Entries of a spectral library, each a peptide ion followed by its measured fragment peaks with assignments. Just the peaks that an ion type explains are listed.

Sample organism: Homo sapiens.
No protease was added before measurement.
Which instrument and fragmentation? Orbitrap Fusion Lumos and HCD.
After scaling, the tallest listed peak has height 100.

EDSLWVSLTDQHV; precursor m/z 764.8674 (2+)
159.09 28 imm W
201.12 14 int SL
245.08 14 b2
255.15 33 y2
314.10 37 b3-H2O
332.11 34 b3
366.18 16 y3-NH3
391.20 15 y7-H2O²⁺
427.18 20 b4-H2O
498.23 15 y4
599.28 27 y5
603.28 12 a5
613.26 15 b5-H2O
631.27 16 b5
712.36 14 y6
781.38 26 y7-H2O
799.40 100 y7
898.46 75 y8
1084.54 47 y9
Posterior probability: 0.99

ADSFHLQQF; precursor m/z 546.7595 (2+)
110.07 15 imm H
120.08 71 imm F
159.08 43 a2
166.09 85 y1
187.07 62 b2
251.15 12 int HL
276.13 52 y2-H2O
277.12 66 y2-NH3
294.14 17 y2
372.17 33 int SFH
485.25 25 int SFHL
530.24 26 a5
558.23 43 b5
643.32 20 a6
653.31 14 b6-H2O
655.32 11 y5-NH3
671.32 54 b6
771.38 13 a7
781.36 14 b7-H2O
799.37 100 b7
889.42 39 y7-NH3
906.45 20 y7
910.41 12 b8-NH3
927.43 38 b8
1004.45 19 y8-NH3
Posterior probability: 0.99